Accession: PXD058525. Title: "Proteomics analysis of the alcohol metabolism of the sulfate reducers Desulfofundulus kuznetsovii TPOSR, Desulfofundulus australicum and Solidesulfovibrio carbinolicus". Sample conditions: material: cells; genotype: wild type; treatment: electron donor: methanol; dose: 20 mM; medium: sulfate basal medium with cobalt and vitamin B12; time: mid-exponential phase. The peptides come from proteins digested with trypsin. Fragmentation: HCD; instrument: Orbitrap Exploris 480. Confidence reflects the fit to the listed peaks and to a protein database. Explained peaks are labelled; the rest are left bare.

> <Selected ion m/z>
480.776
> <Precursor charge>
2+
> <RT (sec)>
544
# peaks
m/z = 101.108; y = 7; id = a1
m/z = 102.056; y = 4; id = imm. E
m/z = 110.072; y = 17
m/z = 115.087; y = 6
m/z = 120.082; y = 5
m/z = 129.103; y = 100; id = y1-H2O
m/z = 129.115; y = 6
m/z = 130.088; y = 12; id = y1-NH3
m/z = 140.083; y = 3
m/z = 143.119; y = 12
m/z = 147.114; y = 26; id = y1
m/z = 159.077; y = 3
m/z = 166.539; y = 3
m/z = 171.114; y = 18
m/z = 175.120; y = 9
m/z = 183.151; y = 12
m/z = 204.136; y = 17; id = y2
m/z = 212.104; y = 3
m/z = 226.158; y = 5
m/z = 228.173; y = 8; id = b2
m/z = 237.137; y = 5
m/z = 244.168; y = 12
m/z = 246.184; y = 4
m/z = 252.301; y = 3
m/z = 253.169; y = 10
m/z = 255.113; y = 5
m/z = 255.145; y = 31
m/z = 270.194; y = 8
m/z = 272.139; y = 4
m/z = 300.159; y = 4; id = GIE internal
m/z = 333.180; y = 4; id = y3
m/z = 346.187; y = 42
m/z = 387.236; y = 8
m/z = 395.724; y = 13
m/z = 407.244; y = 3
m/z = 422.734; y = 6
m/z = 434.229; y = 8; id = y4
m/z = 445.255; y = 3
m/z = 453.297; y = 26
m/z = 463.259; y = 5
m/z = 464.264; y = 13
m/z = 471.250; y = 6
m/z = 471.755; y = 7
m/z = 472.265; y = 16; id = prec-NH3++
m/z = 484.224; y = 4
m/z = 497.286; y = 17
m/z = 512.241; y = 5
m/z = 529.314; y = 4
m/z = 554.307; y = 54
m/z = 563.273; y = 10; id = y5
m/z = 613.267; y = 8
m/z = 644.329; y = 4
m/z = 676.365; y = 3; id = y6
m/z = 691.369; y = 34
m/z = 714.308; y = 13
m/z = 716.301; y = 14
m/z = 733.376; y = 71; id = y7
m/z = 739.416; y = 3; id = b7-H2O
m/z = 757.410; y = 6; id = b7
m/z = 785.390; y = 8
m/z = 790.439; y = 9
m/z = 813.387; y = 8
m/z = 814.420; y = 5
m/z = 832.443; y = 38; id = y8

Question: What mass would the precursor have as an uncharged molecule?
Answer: Mass (neutral) 959.537 Da, computed as (m/z − 1.00728) × 2.

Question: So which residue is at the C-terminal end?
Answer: Lysine [K].

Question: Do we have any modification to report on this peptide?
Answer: No modification to report.

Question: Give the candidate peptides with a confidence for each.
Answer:
1) KVGIETEGK: 99%

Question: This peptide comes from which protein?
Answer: Carbon monoxide dehydrogenase (SAMN02745218_01605, A0A1M4ZHV6, Desulfofundulus australicus), residues 150 to 158; number of other genes with the same peptide: 1.

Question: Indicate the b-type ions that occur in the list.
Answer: b2 and b7.

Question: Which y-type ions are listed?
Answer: y1, y2, y3, y4, y5, y6, y7 and y8.